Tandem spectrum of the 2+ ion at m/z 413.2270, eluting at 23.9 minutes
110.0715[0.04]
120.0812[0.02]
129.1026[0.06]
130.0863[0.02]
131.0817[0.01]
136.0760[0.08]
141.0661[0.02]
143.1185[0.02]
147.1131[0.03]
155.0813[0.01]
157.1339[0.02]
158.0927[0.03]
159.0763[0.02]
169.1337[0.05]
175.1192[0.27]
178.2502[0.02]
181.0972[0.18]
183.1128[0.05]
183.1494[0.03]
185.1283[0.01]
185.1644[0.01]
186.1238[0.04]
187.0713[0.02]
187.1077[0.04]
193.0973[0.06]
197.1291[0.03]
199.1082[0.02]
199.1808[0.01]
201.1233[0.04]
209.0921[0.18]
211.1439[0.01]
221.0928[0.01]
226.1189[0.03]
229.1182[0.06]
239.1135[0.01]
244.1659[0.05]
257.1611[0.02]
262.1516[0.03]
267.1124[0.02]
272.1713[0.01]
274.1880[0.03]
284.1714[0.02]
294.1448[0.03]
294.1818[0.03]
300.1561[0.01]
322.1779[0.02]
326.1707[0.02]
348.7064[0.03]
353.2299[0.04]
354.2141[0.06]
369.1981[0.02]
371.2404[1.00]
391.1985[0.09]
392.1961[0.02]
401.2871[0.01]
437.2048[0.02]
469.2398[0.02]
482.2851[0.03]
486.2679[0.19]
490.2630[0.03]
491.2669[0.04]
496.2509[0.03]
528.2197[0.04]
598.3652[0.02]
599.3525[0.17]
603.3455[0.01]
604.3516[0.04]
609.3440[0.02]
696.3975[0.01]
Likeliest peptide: EPLDPVR
Chance of being right: 99%
Modified residues: none
Molecular formula: C36H60N10O12
Mass error: +0.3 ppm
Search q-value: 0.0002
Protein match: Coenzyme A biosynthesis bifunctional protein CoaBC (coaBC, Q2RK29)
Residues whose order the peaks leave open: none
Marked peaks:
158.0927: y1-NH3
169.1337: int PV-CO
175.1192: y1
183.1494: int PL-CO
197.1291: int PV
199.1082: a2
201.1233: int LD-CO
209.0921: b2-H2O
211.1439: int PL
229.1182: int LD
257.1611: y2-NH3
274.1880: y2
322.1779: b3-H2O
326.1707: int PLD
348.7064: y6(2+)
353.2299: y3-H2O
354.2141: y3-NH3
371.2404: y3
437.2048: b4-H2O
469.2398: y4-NH3
486.2679: y4
599.3525: y5

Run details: The sample was obtained from Moorella thermoacetica ATCC 39073. Recorded for this sample: strain: ATCC 39073. Protease for the digest: trypsin. The mass spectrometer used was Orbitrap Fusion Lumos, with HCD as the fragmentation method.